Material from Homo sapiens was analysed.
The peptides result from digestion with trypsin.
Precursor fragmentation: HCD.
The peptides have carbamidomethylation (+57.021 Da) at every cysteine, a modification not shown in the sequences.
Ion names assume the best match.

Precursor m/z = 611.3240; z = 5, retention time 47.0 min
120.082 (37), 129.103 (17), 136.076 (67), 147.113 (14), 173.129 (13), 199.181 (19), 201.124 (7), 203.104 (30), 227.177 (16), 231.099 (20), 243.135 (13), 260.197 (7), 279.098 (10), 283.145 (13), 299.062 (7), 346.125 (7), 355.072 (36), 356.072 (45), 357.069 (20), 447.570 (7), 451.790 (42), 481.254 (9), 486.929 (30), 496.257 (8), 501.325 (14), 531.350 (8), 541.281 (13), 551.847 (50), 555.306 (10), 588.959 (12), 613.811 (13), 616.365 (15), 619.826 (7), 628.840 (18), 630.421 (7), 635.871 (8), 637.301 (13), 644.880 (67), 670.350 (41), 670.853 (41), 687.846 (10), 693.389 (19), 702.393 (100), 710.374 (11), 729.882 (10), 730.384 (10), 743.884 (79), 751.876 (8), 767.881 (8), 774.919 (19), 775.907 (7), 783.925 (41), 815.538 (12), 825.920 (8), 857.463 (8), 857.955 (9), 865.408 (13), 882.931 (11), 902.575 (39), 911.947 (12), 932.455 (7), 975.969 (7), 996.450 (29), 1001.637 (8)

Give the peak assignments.
120.082	F immonium
129.103	y1-H2O
136.076	Y immonium
147.113	y1
173.129	int. TV-CO
201.124	int. TV
203.104	a2
231.099	b2
260.197	y2
279.098	int. YD
346.125	b3
451.790	y9^2+
496.257	b12^3+
501.325	y10^2+
531.350	y5
551.847	y11^2+
588.959	b14^3+
613.811	b10^2+
616.365	y12^2+
630.421	y6
635.871	y13-H2O^2+
644.880	y13^2+
670.350	b11^2+
670.853	b11^2+ iso1
693.389	y14-H2O^2+
702.393	y14^2+
743.884	b12^2+
774.919	y15-H2O^2+
783.925	y15^2+
815.538	y8
857.463	y16^2+
882.931	b14^2+
902.575	y9
975.969	b16^2+
1001.637	y10

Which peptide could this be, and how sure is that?
TEDGKKEKYFLFYDGETVSGKVSLALK (0.99)

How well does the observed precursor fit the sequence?
The mass error is +1.0 ppm, as the calculated m/z is 611.3234.

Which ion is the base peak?
m/z 702.393 is labelled y14^2+, which refers to the last 14 residues (DGETVSGKVSLALK), charge 2+.